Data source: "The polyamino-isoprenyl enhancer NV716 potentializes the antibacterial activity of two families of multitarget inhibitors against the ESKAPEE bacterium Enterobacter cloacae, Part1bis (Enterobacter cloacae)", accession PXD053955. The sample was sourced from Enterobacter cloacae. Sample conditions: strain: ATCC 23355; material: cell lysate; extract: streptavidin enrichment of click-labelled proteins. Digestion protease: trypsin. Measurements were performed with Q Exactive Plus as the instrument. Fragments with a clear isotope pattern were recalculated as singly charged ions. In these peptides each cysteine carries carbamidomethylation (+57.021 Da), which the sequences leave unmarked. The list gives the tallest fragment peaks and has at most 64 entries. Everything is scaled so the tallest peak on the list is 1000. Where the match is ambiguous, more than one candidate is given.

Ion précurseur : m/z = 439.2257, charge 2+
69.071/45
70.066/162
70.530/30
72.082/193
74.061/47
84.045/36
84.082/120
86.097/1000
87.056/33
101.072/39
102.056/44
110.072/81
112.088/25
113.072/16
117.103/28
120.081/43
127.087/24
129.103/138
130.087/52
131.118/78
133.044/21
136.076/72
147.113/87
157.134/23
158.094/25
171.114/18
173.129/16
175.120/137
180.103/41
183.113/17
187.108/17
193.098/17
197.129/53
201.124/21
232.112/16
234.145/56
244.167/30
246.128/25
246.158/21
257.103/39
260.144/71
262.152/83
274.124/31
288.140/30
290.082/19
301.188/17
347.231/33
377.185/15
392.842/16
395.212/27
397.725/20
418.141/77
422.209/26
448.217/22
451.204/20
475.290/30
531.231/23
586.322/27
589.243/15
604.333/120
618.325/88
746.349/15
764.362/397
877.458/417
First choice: ICEQLSK (65%); alternatively LCEQLSK (35%)
Neutral mass: 876.437 Da
Matched peaks under the best match: 84.05 is immonium E-H2O; 84.08 is immonium K-NH3; 86.10 is immonium L/I; 101.07 is immonium Q; 102.06 is immonium E; 129.10 is y1-H2O; 130.09 is y1-NH3; 133.04 is immonium C(cam); 147.11 is y1; 173.13 is internal LS-CO; 183.11 is internal LS-H2O; 201.12 is internal LS; 234.15 is y2; 246.13 is a2; 274.12 is b2; 290.08 is internal CE; 347.23 is y3; 418.14 is internal CEQ; 475.29 is y4; 531.23 is b4; 586.32 is y5-H2O; 604.33 is y5; 746.35 is y6-H2O; 764.36 is y6